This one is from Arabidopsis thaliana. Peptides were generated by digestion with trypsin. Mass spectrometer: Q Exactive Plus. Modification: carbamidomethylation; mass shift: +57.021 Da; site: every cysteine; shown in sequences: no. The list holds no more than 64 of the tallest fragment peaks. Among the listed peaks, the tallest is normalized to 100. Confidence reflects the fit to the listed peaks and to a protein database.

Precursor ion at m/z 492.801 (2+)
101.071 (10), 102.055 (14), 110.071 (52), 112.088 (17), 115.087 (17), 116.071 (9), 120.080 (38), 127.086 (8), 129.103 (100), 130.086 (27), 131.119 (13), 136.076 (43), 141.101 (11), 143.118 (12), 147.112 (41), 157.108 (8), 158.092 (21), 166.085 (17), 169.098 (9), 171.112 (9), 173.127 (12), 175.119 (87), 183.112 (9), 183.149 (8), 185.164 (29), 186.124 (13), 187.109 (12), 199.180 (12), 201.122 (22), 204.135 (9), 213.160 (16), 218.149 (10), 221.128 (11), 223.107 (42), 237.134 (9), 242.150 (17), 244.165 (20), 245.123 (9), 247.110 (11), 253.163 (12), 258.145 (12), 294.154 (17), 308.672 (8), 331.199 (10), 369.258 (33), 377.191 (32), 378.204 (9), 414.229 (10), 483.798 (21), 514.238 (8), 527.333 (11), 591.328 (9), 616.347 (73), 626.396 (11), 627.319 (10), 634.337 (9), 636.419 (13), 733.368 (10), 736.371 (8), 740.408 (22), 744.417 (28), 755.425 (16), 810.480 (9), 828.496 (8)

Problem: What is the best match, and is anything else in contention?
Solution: VLRPAVSSR
Confidence in the match: high
Other contenders: none close

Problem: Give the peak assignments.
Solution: [(175.119, "y1 +R"), (616.347, "y6"), (308.672, "y6(2+)"), (213.160, "b2 +VL"), (369.258, "b3 +R"), (636.419, "b6 +PAV"), (810.480, "b8 +SS"), (157.108, "y1-H2O"), (158.092, "y1-NH3"), (245.123, "y2-NH3"), (755.425, "y7-NH3"), (185.164, "a2"), (483.798, "p-H2O(2+)"), (258.145, "internal AVS"), (112.088, "R-NH3 immonium")]